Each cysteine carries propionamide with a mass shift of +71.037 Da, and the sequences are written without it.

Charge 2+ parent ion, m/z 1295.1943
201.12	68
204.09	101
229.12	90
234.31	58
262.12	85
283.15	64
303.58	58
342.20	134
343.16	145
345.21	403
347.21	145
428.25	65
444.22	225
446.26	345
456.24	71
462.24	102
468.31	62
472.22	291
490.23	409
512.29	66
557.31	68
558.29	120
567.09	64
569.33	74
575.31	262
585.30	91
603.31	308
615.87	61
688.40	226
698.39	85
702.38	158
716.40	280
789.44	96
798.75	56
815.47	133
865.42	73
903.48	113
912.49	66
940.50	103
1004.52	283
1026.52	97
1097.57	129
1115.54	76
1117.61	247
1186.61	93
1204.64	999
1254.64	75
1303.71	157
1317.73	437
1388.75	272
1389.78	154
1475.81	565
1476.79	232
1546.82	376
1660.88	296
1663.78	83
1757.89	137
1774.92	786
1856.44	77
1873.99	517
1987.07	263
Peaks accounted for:
201.12,int. IS
229.12,int. ID
262.12,b3
342.20,int. IDI
343.16,int. GGID
345.21,y3
428.25,y4-H2O
446.26,y4
462.24,a5
472.22,b5-H2O
490.23,b5
575.31,y5
585.30,b6-H2O
603.31,b6
688.40,y6
698.39,b7-H2O
716.40,b7
789.44,y7
815.47,b8
903.48,y8
912.49,b9-NH3
1004.52,y9
1026.52,b10-NH3
1097.57,b11-NH3
1117.61,y10
1204.64,y11
1254.64,b13-H2O
1317.73,y12
1388.75,y13
1475.81,y14
1546.82,y15
1660.88,y16
1757.89,y17-NH3
1774.92,y17
1873.99,y18
1987.07,y19
Potential peptides:
1) FGGIDILVNNASAISLTNTLETPTK | confident
Calculated mass: 2588.3697 Da
Intensity explained: 79%
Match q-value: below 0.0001
Source protein: Hydroxysteroid dehydrogenase-like protein 2 (HSDL2, A4FUZ6)
Position in protein: 92-116
Residues the ladder does not order: F1-G3, I4-D5, P23-K25

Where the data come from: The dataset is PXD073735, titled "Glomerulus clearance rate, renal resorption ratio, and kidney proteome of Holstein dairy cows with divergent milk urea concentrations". The sample comes from Bos taurus. Sample conditions: strain: German Holstein; material: kidney cortex and medulla; medium: total mixed ration, 15% crude protein. The peptides result from digestion with trypsin. The spectra were recorded on Q Exactive HF.